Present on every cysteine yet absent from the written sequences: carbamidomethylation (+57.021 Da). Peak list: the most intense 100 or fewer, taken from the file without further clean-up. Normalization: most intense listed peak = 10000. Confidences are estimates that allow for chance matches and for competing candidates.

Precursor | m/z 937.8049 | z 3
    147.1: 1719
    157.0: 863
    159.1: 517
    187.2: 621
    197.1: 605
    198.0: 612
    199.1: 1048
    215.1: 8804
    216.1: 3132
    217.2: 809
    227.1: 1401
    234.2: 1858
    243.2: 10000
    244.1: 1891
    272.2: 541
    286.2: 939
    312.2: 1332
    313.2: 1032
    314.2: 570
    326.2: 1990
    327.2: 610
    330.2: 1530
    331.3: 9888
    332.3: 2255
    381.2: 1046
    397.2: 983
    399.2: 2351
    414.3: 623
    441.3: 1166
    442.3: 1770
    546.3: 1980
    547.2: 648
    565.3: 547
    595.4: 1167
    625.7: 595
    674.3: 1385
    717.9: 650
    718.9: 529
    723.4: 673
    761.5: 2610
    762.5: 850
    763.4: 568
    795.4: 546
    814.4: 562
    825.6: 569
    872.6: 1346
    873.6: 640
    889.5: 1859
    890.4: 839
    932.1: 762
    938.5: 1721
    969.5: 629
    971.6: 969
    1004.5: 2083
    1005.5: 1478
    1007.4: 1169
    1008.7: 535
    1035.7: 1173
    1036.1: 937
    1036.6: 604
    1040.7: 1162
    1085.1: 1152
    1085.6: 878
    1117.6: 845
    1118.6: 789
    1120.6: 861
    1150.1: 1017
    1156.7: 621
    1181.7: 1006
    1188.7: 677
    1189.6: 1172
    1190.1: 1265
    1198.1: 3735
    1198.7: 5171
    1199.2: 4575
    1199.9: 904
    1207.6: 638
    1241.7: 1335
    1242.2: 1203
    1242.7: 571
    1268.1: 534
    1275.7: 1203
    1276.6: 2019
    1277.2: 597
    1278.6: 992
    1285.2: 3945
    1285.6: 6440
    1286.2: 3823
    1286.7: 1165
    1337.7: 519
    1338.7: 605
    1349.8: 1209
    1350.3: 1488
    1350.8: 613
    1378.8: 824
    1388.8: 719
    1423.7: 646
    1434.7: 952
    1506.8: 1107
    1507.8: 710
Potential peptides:
  IESSPEVEERPAVLSALDQSQSQPSK - 0.99
Formula: C118H195N33O46
Matched intensity: 47%
Backbone bonds with an ion: 20 of 25
Protein: Serine/arginine repetitive matrix protein 2 (Srrm2, Q8BTI8)
Cleavage: one end was not made by the enzyme
Labelled peaks:
y(1) 147.1
a(2) 215.1
y(2) 234.2
b(2) 243.2
b(3)-H2O 312.2
b(3) 330.2
y(3) 331.3
y(7) 2+ 381.2
b(4)-H2O 399.2
y(4)-H2O 441.3
y(4)-NH3 442.3
y(5) 546.3
y(5) isotope 547.2
y(6) 674.3
y(7) 761.5
y(7) isotope 762.5
y(8) 889.5
y(8) isotope 890.4
y(9) 1004.5
y(9) isotope 1005.5
y(19) 2+ 1035.7
y(20) 2+ 1085.1
y(10) 1117.6
y(21) 2+ 1150.1
b(10) 1156.7
y(11) 1188.7
y(22) 2+ 1198.1
y(12) 1275.7
y(24) 2+ 1285.2
y(25) 2+ 1349.8
y(13) 1388.8
b(13) 1423.7

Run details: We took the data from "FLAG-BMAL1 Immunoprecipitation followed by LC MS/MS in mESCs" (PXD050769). Sample origin: Mus musculus. The peptides come from proteins digested with trypsin. The fragmentation method was HCD, and the measurements were made on LTQ Orbitrap. Expect fragment mass errors of up to 0.5 m/z.